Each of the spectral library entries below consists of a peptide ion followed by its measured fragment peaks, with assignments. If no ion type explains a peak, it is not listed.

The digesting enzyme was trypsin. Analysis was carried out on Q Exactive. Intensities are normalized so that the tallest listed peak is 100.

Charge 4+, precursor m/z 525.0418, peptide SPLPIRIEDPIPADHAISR
• 141.102 10 (PA-CO internal)
• 157.097 55 (a2)
• 169.097 9 (PA internal)
• 173.128 8 (IS-CO internal)
• 175.119 16 (y1)
• 183.113 7 (IS-H2O internal)
• 183.149 51 (PL-CO internal)
• 185.092 45 (b2)
• 201.123 16 (IS internal)
• 211.144 17 (PL internal)
• 213.087 7 (DP internal)
• 262.150 7 (y2)
• 280.166 7 (b3-H2O)
• 284.124 16 (PAD internal)
• 292.169 15 (y5^2)
• 298.176 9 (b3)
• 367.245 6 (PIR internal)
• 375.234 16 (y3)
• 385.202 8 (y7^2)
• 421.183 6 (PADH internal)
• 424.722 8 (y8-H2O^2)
• 433.728 60 (y8^2)
• 446.271 26 (y4)
• 492.217 9 (PADHA internal)
• 583.331 58 (y5)
• 609.374 12 (PIRIE internal)
• 698.358 20 (y6)
• 724.399 89 (PIRIED internal)
• 769.395 17 (y7)
• 866.447 100 (y8)
• 906.543 15 (b8)
Conf.: 0.99